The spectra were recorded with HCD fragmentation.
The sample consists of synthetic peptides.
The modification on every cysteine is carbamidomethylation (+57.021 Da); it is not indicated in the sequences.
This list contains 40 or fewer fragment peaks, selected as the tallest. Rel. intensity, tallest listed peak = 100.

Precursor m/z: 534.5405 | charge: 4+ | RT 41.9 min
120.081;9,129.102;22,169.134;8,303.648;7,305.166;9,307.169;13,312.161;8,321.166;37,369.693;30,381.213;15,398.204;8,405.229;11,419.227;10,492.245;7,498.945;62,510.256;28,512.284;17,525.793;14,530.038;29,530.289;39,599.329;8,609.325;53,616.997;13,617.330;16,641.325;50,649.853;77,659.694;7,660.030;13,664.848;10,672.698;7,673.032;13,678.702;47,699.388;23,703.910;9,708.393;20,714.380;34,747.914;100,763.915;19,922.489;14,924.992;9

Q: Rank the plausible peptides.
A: TGKPQEPVTFKDVVVEFSK, 99%

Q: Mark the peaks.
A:
381.213,y3
510.256,y4
609.325,y5
305.166,y5²⁺
708.393,y6
922.489,y8
525.793,y9²⁺
599.329,y10²⁺
649.853,y11²⁺
699.388,y12²⁺
747.914,y13²⁺
498.945,y13³⁺
924.992,y16²⁺
616.997,y16³⁺
659.694,y17³⁺
678.702,y18³⁺
512.284,b5
641.325,b6
321.166,b6²⁺
369.693,b7²⁺
419.227,b8²⁺
664.848,b12²⁺
714.380,b13²⁺
763.915,b14²⁺
129.102,y1-H2O
492.245,y4-H2O
312.161,b6-H2O²⁺
530.038,precursor-H2O⁴⁺
530.289,precursor-NH3⁴⁺
120.081,F immonium
617.330,y16³⁺ isotope
660.030,y17³⁺ isotope

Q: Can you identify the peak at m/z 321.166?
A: Identity of m/z 321.166: b6²⁺ - the first 6 residues (TGKPQE), charge 2+.

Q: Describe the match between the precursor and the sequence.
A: Since the calculated m/z is 534.5400, the error works out to +0.9 ppm.